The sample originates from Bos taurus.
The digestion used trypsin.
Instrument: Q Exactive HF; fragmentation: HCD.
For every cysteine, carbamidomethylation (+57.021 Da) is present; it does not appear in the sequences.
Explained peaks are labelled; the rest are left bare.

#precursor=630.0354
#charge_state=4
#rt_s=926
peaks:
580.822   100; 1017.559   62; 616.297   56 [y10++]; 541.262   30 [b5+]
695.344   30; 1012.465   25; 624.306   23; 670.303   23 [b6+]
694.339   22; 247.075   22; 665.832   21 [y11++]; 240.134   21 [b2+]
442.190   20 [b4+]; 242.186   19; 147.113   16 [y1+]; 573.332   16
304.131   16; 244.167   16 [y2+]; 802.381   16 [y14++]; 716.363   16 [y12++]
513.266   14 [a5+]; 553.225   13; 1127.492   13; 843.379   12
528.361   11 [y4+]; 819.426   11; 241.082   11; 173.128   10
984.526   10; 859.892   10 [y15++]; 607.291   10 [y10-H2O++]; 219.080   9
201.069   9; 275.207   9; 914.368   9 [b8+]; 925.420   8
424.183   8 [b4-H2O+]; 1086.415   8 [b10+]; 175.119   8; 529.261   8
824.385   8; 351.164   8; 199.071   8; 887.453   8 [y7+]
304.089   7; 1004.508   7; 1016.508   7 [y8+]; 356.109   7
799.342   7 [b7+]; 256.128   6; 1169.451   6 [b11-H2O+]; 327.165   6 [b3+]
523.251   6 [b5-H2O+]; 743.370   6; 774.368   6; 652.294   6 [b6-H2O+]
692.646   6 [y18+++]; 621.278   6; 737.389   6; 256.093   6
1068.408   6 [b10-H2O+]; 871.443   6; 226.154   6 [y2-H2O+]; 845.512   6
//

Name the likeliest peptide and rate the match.
(-17.03)-QKSDVEEDGDTVSQEEDDRKPK
Probability correct: 0.99
Next best: none close

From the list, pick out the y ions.
y1, y2, y4, y7, y8, y10, y11, y12, y14, y15 and y18.

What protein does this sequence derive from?
Calnexin (CANX, A7Z066), residues 553 to 574.

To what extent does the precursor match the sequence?
Error in ppm: -1.0 (calculated m/z 630.0360).

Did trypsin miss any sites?
Uncut after K2 and R19; total 2.